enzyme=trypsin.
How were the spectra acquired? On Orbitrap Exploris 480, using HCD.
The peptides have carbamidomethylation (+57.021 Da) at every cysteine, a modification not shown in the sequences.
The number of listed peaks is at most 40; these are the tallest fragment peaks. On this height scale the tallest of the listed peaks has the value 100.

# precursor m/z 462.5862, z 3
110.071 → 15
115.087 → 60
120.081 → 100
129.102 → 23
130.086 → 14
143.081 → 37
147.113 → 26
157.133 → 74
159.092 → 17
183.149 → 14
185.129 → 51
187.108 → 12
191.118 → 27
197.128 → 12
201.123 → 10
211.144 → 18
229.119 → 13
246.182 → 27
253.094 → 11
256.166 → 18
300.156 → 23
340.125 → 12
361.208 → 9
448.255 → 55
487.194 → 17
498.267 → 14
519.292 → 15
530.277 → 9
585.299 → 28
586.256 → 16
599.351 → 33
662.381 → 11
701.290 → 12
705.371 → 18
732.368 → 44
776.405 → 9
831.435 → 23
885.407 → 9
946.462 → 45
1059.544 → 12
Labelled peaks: y_1 147.113, y_2 246.182, y_3 361.208, y_4 498.267, y_5 585.299, y_6 732.368, y_7 831.435, y_8 946.462, y_9 1059.544, y_9(2+) 530.277, b_2 143.081, b_3 256.166, y_1-H2O 129.102, y_1-NH3 130.086, a_2 115.087, int. AL-CO 157.133, int. AL 185.129, int. LD-CO 201.123, int. LD 229.119, int. HD 253.094, int. ALD 300.156, int. SHD 340.125, int. FSHD 487.194, imm(H) 110.071, imm(F) 120.081
Best match: AALALDVFSHDVK, 99%
PTMs: none; Chemical formula: C63H100N16O19; Explained intensity: 72%; Bond coverage: 11 of 12; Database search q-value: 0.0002; Observed mass: 1384.737 Da; Residues whose order the peaks leave open: none